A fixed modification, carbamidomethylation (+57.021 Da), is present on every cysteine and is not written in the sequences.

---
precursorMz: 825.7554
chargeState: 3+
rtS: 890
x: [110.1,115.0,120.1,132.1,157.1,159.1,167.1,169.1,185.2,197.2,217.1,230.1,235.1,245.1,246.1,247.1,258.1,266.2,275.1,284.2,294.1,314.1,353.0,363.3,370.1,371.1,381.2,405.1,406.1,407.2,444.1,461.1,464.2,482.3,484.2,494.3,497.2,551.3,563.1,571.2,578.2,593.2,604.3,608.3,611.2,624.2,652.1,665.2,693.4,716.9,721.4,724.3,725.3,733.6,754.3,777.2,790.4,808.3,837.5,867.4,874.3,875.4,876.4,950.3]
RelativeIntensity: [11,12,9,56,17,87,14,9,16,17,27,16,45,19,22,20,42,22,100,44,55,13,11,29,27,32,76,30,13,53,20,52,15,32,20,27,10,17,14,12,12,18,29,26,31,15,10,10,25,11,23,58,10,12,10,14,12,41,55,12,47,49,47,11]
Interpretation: NCWPPVLSGGISPCIIIETPHK
Probability correct: 99%
Not ruled out: none close
Formula: C111H175N29O31S2
Error: -0.3 ppm
Matched intensity: 37%
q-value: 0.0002
Observed mass: 2474.244 Da
Residues whose order the peaks leave open: N1-C2, P4-V6, S8-S12, P13-I15, H21-K22
Interpreted peaks:
110.1 → immonium H
159.1 → immonium W
266.2 → y2-H2O
275.1 → b2
284.2 → y2
381.2 → y3
444.1 → b3-NH3
461.1 → b3
482.3 → y4
604.3 → y10++
611.2 → y5
724.3 → y6
725.3 → y6 iso1
754.3 → b6
837.5 → y7
867.4 → b7

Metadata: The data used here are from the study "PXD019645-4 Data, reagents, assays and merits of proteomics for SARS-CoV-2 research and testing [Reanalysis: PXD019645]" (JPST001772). Peptides were generated by digestion with trypsin. The instrument used was Orbitrap Fusion Lumos. MS2 resolution: low (0.5 m/z tolerance).